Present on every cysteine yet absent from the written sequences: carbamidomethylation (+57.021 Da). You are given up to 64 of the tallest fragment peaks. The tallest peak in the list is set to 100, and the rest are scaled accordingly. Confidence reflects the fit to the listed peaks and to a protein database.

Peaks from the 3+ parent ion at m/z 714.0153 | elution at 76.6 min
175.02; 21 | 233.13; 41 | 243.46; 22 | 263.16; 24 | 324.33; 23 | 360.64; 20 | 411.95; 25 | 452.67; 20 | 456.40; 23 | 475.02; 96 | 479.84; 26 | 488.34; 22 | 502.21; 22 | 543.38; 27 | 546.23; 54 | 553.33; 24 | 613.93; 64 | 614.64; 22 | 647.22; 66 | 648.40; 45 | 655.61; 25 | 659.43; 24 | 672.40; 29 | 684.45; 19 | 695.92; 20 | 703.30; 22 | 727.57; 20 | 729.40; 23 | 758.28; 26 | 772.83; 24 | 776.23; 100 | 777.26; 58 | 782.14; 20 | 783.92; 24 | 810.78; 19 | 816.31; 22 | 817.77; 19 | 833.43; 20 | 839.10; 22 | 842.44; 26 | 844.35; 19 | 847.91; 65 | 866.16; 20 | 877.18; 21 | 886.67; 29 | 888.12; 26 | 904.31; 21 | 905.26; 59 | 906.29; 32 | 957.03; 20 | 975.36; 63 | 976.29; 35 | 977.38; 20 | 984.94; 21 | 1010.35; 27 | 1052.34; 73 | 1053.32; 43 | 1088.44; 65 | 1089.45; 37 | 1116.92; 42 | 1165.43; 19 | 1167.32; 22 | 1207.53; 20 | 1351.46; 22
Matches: {"KEGYNQIAAIFEETAGNER": "99%"}
Molecular formula: C92H142N26O33
Calculated mass: 2139.0233 Da
Error: +0.4 ppm
Intensity explained: 48%
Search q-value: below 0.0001
Protein: Rubredoxin (HMPREF0389_01209, D6GSX2)
Location: 41-59
Taxon: Filifactor alocis
Precursor neutral mass: 2139.024 Da
Explained peaks:
| m/z | ion |
|---|---|
| 175.02 | y1 |
| 324.33 | y6^2+ |
| 360.64 | b6^2+ |
| 452.67 | b8^2+ |
| 475.02 | y4 |
| 488.34 | b9^2+ |
| 546.23 | y5 |
| 647.22 | y6 |
| 758.28 | y7-H2O |
| 776.23 | y7 |
| 777.26 | y7 isotope |
| 816.31 | b7-NH3 |
| 833.43 | b15^2+ or b7 |
| 904.31 | b8 |
| 905.26 | y8 |
| 906.29 | y8 isotope |
| 975.36 | b9 |
| 976.29 | b9 isotope |
| 1052.34 | y9 |
| 1053.32 | y9 isotope |
| 1088.44 | b10 |
| 1089.45 | b10 isotope |
| 1165.43 | y10 |

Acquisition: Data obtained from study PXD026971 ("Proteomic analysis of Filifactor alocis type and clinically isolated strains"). Sample: Filifactor alocis. Cleaved with trypsin. Acquired on Orbitrap Fusion with HCD. The fragment scans are low resolution (about ±0.5 m/z).